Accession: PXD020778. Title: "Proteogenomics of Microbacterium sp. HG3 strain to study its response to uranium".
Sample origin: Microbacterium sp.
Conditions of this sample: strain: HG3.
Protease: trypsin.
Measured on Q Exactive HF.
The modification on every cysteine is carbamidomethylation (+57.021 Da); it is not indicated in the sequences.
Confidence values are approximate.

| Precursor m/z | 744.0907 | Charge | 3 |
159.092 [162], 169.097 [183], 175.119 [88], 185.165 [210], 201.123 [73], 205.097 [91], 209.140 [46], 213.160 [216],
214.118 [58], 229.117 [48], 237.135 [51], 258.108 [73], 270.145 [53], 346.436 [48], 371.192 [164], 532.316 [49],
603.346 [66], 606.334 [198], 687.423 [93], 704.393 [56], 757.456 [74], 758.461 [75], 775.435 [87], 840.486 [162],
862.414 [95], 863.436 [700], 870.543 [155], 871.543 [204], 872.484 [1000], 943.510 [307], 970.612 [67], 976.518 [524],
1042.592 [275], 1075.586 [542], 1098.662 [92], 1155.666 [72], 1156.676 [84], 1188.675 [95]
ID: HVALGQAADLVIVAPATANSIAK (0.99)
Molecular formula: C99H168N28O30 | Calculated monoisotopic mass: 2229.2481 Da | Precursor mass error: +1.0 ppm | Intensity explained: 78% | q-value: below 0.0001 | Order not fixed by the main ion series: H1-V2, A3-Q6, A7-D9, N19-K23
Annotation: AP internal 169.097, LV-CO internal 185.165, y2-NH3 201.123, a2 209.140, LV internal 213.160, DL internal 229.117, b2 237.135, AAD internal 258.108, PAT internal 270.145, AADL internal 371.192, y5 532.316, y6 603.346, b6 606.334, y7 704.393, y8 775.435, b9 863.436, y9 872.484, y10 943.510, b10 976.518, y11 1042.592, b11 1075.586, y12 1155.666, y12 M+1 1156.676, b12 1188.675